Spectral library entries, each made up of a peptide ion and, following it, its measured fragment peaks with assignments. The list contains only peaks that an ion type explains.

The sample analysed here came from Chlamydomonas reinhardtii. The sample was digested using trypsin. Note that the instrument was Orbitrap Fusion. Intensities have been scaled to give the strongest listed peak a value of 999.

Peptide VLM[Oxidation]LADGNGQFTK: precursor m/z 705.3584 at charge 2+
147.113 99 y1
185.165 450 a2
213.159 398 b2
233.131 366 internal-LM[Oxidation]-CO
248.160 158 y2
261.126 439 internal-LM[Oxidation]
296.196 94 b3-CH4SO
332.163 132 internal-M[Oxidation]LA
360.195 594 b3
374.210 93 internal-LM[Oxidation]L
395.228 227 y3
447.190 59 internal-M[Oxidation]LAD
473.279 53 b4
480.315 51 b5-CH4SO
523.285 60 y4
580.309 175 y5
673.360 74 precursor-CH4SO²⁺
694.347 63 y6
751.371 568 y7
866.398 673 y8
919.423 62 y9-H2O
920.414 93 y9-NH3
937.435 999 y9
1032.501 62 y10-H2O
1033.500 74 y10-NH3
1050.519 743 y10
1133.556 183 y11-CH4SO
1197.549 184 y11
Confidence: confident

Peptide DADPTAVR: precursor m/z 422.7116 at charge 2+
159.076 555 a2
175.119 266 y1
187.071 382 b2
272.166 362 y5²⁺
302.098 150 b3
345.224 149 y3
446.272 240 y4
543.325 999 y5
658.352 234 y6
Confidence: confident